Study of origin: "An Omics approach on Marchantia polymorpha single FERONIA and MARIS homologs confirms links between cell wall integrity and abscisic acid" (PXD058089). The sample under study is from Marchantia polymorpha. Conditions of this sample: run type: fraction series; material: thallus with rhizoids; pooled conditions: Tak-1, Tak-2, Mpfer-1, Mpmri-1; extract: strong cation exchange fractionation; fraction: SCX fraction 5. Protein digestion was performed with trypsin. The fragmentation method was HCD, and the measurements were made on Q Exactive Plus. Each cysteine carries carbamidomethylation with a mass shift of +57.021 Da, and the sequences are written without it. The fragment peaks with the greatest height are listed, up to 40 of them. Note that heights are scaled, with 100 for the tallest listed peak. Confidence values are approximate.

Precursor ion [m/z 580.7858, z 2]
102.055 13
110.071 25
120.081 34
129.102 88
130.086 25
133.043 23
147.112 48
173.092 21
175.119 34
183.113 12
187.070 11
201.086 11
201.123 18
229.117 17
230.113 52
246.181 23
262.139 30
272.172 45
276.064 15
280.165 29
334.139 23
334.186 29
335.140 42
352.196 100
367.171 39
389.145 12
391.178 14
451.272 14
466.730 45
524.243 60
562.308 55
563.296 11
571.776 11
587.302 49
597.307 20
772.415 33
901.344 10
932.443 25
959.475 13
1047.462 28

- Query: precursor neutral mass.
  The value is 1159.557 Da, the product of (m/z − 1.00728) and 2.

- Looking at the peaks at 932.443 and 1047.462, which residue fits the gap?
  A residue mass of 115.027, that of aspartate (D), matches the observed gap of 115.019.

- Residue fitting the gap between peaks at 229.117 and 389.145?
  Difference 160.028, in line with cysteine (C) with carbamidomethylation (residue mass 160.031).

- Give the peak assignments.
  y1-H2O = 129.102; y9 2+ = 524.243; y5 = 587.302; y1 = 147.112; y8 2+ = 466.730; y7 = 772.415; y2 = 262.139; y9 = 1047.462; y8 = 932.443; y1-NH3 = 130.086; immonium C(cam) = 133.043; a2 = 201.123; b2 = 229.117; y3 = 391.178; immonium E = 102.055; b3 = 389.145; p-H2O 2+ = 571.776

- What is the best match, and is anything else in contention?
  IDCGKPVEDK
Estimated confidence: very strong
Lower-ranked matches: n/a

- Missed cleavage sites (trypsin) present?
  None present.

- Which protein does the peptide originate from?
  Large ribosomal subunit protein eL22 (AXG93_1520s1030, A0A176VGD8), residues 25 to 34.

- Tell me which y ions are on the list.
  y1, y2, y3, y5, y7, y8 and y9.

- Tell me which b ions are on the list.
  b2 and b3.